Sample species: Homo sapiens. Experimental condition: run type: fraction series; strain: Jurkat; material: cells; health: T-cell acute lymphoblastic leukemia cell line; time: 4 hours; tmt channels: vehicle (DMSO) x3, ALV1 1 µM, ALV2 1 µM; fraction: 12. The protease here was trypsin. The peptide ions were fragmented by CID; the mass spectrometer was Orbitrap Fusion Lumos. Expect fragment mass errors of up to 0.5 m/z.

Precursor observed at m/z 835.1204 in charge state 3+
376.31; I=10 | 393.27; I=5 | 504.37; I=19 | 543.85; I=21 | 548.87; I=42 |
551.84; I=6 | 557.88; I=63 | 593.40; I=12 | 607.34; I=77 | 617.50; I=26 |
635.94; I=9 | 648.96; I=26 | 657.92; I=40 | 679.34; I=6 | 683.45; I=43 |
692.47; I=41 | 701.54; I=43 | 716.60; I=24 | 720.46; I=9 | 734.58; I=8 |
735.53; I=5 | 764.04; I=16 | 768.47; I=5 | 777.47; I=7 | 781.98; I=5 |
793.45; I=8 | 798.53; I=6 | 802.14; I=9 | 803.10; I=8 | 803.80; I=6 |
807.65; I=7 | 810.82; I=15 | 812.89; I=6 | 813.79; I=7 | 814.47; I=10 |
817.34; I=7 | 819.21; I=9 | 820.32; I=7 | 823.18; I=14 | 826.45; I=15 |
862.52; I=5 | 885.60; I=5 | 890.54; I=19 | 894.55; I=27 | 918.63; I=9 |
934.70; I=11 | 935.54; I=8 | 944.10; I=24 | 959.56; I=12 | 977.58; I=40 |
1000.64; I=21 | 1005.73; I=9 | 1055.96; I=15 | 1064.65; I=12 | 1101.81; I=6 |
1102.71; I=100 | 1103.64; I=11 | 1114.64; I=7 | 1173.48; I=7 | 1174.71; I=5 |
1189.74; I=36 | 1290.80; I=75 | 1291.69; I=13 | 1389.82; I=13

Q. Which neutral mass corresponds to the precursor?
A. Neutral mass: 2502.339 Da; formula: (m/z − 1.00728) × 3.

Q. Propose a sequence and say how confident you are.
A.
#1 [TMT6plex]-YPTEGISHVTSPSSDVIQK[TMT6plex] (99%)

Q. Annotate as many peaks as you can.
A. 1102.71 = y8 | 607.34 = b9²⁺ | 1290.80 = y10 | 557.88 = b8²⁺ | 701.54 = b11²⁺ | 692.47 = b11-H2O²⁺ or a4 | 977.58 = b7 | 657.92 = b10²⁺ | 1189.74 = y9 | 894.55 = b15²⁺ | 617.50 = y3 | 648.96 = b10-H2O²⁺ | 944.10 = b16²⁺ | 716.60 = y4 | 1000.64 = b17²⁺ | 504.37 = y2 | 890.54 = b6 | 764.04 = y12²⁺ | 1291.69 = y10 isotope | 1389.82 = y11 | 1064.65 = b18²⁺ | 959.56 = b7-H2O | 1103.64 = y8 isotope | 376.31 = y1 | 814.47 = y5-NH3 | 918.63 = y6 | 1005.73 = y7 | 720.46 = b4 | 793.45 = b13²⁺ | 807.65 = y13²⁺ | 1114.64 = b8 | 777.47 = b5 | 551.84 = y8²⁺ | 798.53 = y13-H2O²⁺ | 393.27 = b1 | 862.52 = a6 | 885.60 = b15-H2O²⁺

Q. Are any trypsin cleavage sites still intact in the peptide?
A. No missed cleavages.

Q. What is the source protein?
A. Centrosomal protein of 85 kDa (CEP85, Q6P2H3), residues 7 to 25.

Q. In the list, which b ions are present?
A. b1, b4, b5, b6, b7, b8, b9, b10, b11, b13, b15, b16, b17 and b18.